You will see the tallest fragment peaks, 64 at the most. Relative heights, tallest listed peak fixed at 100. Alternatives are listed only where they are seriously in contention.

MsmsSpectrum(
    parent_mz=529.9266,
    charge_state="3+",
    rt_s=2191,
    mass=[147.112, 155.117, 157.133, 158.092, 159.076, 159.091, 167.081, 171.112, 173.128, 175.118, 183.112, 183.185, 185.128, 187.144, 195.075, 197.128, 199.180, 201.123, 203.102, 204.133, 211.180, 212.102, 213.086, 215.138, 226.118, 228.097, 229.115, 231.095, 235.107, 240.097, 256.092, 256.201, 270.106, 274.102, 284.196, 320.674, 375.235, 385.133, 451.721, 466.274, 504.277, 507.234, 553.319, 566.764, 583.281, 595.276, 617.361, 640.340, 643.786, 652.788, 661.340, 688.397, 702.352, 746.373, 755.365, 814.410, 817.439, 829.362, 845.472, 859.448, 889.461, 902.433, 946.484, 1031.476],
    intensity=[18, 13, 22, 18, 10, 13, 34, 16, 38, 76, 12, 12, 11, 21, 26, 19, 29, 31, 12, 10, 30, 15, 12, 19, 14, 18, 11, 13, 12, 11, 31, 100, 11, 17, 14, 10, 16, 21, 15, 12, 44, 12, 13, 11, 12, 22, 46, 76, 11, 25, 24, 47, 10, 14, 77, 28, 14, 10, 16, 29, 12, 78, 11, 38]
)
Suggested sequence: [Carbamidomethyl]-LIDGTEFDSSYKR (high)
Precursor error: +0.2 ppm
Backbone bonds with an ion: 10 of 12
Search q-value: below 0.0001
Species: Phaeodactylum tricornutum
Stretches of unproven order: Y11-K12
Annotation: 158.092 y1-NH3; 159.076 int GT; 171.112 b1; 175.118 y1; 201.123 int ID-CO; 203.102 int TE-CO; 213.086 int TE-H2O; 229.115 int ID; 231.095 int TE; 256.092 int DGT-H2O; 256.201 a2; 274.102 int DGT; 284.196 b2; 320.674 y5++; 451.721 y7++; 466.274 y3; 507.234 y8-H2O++; 566.764 y9++; 595.276 y10++; 640.340 y5; 643.786 y11-H2O++; 652.788 y11++; 755.365 y6; 902.433 y7; 1031.476 y8

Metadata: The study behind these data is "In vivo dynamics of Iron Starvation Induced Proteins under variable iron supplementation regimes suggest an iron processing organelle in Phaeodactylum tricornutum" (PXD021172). Sampled organism(s): Phaeodactylum tricornutum. Proteolysis was carried out with trypsin. Tandem mass spectra were obtained on Q Exactive Plus.